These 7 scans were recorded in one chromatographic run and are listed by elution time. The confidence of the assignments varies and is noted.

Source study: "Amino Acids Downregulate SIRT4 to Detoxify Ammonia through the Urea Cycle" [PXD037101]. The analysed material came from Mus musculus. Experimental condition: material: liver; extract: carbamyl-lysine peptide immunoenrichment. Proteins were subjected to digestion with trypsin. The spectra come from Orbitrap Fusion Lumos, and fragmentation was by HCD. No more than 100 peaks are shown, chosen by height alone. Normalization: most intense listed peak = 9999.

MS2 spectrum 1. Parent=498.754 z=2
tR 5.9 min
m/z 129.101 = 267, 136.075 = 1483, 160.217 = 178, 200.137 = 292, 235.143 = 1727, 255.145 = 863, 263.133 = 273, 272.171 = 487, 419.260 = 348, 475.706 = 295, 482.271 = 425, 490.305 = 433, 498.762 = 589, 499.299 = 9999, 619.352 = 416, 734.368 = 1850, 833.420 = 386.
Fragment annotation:
419.260  y3 +SK(cam)K
490.305  y4 +A
619.352  y5 +E
734.368  y6 +D
833.420  y7 +V
129.101  y1-18
235.143  a2
136.075  imm(Y)
ID: YVDEASK(cam)K
Est. probability: 0.70

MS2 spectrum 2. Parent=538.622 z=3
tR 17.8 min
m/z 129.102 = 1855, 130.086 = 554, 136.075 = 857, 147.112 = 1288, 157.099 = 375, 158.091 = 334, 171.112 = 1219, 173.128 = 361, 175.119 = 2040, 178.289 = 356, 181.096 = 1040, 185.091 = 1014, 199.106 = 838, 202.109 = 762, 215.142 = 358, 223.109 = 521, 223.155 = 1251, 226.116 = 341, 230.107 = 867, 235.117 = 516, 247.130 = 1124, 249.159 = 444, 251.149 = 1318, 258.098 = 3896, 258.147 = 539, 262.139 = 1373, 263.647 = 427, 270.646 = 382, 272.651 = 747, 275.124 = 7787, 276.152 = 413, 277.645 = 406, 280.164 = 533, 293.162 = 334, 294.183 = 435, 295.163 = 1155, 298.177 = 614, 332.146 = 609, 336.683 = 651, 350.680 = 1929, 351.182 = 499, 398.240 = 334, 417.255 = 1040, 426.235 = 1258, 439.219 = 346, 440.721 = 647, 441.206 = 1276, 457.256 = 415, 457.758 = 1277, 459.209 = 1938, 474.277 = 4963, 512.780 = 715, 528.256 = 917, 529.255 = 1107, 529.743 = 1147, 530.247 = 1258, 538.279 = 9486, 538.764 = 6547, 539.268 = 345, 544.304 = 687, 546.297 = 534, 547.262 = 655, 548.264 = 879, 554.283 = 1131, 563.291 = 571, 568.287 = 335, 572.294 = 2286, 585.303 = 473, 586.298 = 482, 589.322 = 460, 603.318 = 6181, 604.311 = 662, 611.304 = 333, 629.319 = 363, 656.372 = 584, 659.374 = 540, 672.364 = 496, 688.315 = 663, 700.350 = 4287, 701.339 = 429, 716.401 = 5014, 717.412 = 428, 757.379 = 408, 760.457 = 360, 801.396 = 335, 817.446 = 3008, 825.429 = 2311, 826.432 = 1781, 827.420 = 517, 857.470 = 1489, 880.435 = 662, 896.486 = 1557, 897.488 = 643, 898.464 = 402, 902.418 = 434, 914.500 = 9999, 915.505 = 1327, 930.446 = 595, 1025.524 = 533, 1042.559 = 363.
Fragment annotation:
175.119  y1 +R
417.255  y3 +GK(cam)
474.277  y4 +G
603.318  y5 +E
716.401  y6 +L
817.446  y7 +T
914.500  y8 +P
457.758  y8^2+
1042.559  y9 +Q
275.124  b2 +HH
459.209  b4 +PS
230.107  b4^2+
572.294  b5 +I
700.350  b6 +Q
350.680  b6^2+
158.091  y1-17
457.256  y4-17
585.303  y5-18
586.298  y5-17
293.162  y5-18^2+
896.486  y8-18
1025.524  y9-17
512.780  y9-18^2+
554.283  b5-18
277.645  b5-18^2+
880.435  b8-18
440.721  b8-18^2+
247.130  a2
171.112  internal PT-28
181.096  internal PT-18
185.091  internal PS
199.106  internal PT
226.116  internal QP
235.117  internal HP
280.164  internal PSI-18
298.177  internal PSI
426.235  internal PSIQ
351.182  b6^2+ isotope
897.488  y8-18 isotope
915.505  y8 isotope
ID: HHPSIQPTLEGGK(cam)R
Est. probability: 0.75

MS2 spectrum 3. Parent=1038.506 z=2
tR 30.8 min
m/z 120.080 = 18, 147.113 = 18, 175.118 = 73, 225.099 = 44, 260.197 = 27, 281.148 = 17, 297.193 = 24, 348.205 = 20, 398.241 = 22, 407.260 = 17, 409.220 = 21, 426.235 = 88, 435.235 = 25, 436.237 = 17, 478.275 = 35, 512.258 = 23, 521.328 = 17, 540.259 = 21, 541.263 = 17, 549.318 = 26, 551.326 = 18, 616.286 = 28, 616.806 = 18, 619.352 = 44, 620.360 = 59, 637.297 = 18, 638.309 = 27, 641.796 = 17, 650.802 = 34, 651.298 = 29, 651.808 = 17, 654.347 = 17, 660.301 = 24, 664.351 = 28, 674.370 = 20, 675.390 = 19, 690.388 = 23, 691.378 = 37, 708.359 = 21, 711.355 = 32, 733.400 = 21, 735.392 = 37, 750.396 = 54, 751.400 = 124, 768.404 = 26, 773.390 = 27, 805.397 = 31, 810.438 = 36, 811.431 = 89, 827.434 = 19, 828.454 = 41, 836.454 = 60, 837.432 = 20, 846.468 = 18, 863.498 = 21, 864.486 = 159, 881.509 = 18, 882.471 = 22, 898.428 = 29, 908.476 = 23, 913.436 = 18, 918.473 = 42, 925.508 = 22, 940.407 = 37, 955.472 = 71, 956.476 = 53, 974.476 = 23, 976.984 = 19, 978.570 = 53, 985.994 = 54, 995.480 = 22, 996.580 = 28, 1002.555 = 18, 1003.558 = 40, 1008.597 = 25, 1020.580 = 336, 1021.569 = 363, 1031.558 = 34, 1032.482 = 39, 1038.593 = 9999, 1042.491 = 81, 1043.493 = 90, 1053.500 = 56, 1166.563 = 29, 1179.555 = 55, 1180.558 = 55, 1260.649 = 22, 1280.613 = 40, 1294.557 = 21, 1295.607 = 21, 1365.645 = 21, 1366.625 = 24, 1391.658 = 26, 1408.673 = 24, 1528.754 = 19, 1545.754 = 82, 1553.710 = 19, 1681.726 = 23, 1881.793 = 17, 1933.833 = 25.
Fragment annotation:
147.113  y1 +K
260.197  y2 +I
407.260  y3 +F
551.326  y5 +SG
711.355  y6 +C(cam)
940.407  y8 +ND
1053.500  y9 +I
1280.613  y11 +NI
1408.673  y12 +Q
1545.754  y13 +H
773.390  y13^2+
974.476  y16^2+ +M(cam)IT
512.258  b9^2+
1365.645  b12 +IND
1391.658  y12-17
616.806  b11-18^2+
120.080  imm(F)
ID: GAM(cam)ITHQNIINDC(cam)SGFIK
Est. probability: 0.25
Other candidates: (cam)-GAMITHQNIINDC(cam)SGFIK (0.10)

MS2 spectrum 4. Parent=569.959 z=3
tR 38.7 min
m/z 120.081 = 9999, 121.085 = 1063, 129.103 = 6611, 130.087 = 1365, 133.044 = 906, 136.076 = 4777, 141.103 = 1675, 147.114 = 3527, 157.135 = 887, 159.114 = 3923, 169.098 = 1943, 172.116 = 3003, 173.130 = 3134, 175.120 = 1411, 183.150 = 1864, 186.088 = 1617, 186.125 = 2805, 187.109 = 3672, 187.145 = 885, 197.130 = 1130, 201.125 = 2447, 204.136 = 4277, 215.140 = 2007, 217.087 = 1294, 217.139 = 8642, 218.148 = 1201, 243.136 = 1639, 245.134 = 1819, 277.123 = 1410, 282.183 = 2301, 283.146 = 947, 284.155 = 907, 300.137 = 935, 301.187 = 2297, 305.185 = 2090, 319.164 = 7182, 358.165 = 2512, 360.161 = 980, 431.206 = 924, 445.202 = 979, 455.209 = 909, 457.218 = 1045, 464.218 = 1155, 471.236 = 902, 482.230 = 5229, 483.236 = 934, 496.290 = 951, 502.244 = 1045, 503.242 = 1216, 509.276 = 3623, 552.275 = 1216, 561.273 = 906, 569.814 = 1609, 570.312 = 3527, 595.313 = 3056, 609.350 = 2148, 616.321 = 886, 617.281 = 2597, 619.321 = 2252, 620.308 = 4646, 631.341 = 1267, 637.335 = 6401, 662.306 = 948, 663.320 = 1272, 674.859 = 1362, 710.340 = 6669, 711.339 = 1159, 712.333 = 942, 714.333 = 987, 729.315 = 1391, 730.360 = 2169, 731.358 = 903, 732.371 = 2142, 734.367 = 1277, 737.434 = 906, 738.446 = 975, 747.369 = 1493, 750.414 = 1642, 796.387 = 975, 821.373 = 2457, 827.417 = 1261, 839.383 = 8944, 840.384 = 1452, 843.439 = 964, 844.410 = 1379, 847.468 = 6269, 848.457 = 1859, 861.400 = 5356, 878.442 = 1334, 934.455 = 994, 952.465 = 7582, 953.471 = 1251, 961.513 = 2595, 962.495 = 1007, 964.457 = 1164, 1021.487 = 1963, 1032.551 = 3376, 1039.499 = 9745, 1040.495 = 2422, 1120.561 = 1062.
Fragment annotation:
147.114  y1 +K
218.148  y2 +A
305.185  y3 +S
509.276  y5 +GF
637.335  y6 +Q
750.414  y7 +I
847.468  y8 +P
961.513  y9 +N
1032.551  y10 +A
674.859  y12^2+ +MK(cam)
732.371  y13^2+ +D
245.134  b2 +ML
360.161  b3 +D
861.400  b7
431.206  b7^2+
129.103  y1-18
130.087  y1-17
201.125  y2-17
619.321  y6-18
620.308  y6-17
217.139  a2
502.244  internal MK(cam)AN
120.081  imm(F)
121.085  imm(F) isotope
ID: MLDMK(cam)ANPIQGFSAK
Est. probability: 0.70

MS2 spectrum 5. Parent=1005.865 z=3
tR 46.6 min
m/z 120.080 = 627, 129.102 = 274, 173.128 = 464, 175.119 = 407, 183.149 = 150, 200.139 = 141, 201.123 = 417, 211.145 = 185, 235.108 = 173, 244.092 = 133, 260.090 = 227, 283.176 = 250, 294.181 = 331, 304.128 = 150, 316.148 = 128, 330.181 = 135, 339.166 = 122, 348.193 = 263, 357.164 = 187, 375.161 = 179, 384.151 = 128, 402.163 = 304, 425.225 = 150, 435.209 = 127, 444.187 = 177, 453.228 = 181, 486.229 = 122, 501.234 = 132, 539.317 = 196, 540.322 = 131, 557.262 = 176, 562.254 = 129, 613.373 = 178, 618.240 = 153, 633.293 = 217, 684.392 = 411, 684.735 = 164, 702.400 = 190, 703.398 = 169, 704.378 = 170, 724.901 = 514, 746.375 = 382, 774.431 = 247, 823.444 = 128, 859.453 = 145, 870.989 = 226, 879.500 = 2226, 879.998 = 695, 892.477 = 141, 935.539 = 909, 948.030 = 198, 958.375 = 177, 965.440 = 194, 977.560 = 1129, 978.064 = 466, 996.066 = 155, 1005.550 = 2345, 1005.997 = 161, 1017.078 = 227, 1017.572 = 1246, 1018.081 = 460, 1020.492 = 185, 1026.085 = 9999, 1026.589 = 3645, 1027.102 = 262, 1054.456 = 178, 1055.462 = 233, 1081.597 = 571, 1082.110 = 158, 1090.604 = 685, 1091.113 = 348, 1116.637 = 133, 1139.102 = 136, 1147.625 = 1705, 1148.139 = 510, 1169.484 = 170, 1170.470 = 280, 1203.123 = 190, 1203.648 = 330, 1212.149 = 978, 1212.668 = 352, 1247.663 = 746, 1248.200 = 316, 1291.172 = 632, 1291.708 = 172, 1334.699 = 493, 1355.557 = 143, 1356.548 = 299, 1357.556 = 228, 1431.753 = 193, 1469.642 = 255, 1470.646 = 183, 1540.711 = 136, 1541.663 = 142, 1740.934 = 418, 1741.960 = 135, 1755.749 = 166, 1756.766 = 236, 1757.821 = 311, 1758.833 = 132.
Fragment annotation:
175.119  y1 +R
613.373  y5
935.539  y8 +PPQ
724.901  y12^2+
774.431  y13^2+ +V
879.500  y15^2+ +PL
977.560  y17^2+ +PV
1026.085  y18^2+ +P
1090.604  y19^2+ +E
1147.625  y20^2+ +N
1212.149  y21^2+ +E
1247.663  y22^2+ +A
1291.172  y23^2+ +S
1334.699  y24^2+ +S
201.123  b2 +SL
348.193  b3 +F
1431.753  y12-17
870.989  y15-17^2+
1017.572  y18-17^2+
1081.597  y19-18^2+
1139.102  y20-17^2+
1203.648  y21-17^2+
330.181  b3-18
173.128  a2
183.149  internal PL-28
211.145  internal PL
235.108  internal FS
244.092  internal EN
294.181  internal PPV
402.163  internal SAEN
120.080  imm(F)
879.998  y15^2+ isotope
978.064  y17^2+ isotope
1018.081  y18-17^2+ isotope
1026.589  y18^2+ isotope
1091.113  y19^2+ isotope
ID: SLFSSAENEPPVPLVGNWRPPQPVK(cam)GR
Est. probability: 0.70

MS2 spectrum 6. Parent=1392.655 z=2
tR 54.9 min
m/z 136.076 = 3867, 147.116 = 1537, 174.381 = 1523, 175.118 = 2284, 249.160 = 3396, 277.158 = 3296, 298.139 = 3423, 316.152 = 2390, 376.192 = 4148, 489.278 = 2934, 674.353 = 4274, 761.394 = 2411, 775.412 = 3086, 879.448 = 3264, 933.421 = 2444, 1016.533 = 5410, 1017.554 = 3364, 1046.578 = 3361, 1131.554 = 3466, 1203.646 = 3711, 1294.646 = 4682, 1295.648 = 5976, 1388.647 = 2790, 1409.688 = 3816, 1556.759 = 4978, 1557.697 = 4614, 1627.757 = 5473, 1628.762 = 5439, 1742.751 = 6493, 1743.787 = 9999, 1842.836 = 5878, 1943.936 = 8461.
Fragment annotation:
175.118  y1 +R
376.192  y3 +SN
489.278  y4 +I
674.353  y6 +GQ
775.412  y7 +T
1016.533  y9 +LQ
1131.554  y10 +D
1294.646  y11 +Y
1409.688  y12 +D
1556.759  y13 +F
1627.757  y14 +A
277.158  b2 +YI
249.160  a2
298.139  internal IDS-18
316.152  internal IDS
136.076  imm(Y)
1295.648  y11 isotope
1628.762  y14 isotope
ID: YIDSLSYTVDAFDYDLQTGQISNR
Est. probability: 0.99

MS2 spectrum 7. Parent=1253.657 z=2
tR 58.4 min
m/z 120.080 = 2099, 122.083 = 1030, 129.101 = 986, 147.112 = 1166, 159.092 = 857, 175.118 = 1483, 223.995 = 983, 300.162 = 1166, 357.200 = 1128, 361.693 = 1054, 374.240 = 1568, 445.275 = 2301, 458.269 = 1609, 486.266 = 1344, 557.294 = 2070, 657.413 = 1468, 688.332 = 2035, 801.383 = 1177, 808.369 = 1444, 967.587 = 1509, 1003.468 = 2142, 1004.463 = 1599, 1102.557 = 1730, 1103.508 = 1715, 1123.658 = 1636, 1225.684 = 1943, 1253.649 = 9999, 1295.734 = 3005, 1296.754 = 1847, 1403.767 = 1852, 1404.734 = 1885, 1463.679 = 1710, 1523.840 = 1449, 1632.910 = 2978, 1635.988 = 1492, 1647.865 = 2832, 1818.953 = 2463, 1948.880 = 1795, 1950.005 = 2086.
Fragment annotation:
147.112  y1 +K
374.240  y3 +NI
445.275  y4 +A
1403.767  y13
557.294  b5
688.332  b6 +M
1003.468  b8 +WE
129.101  y1-18
120.080  imm(F)
159.092  imm(W)
1004.463  b8 isotope
ID: KEDIAMWEVNEAFSVVVLANIK at M+1
Est. probability: 0.80
Other candidates: KEDIAMWEVN(deam)EAFSVVVLANIK (0.05)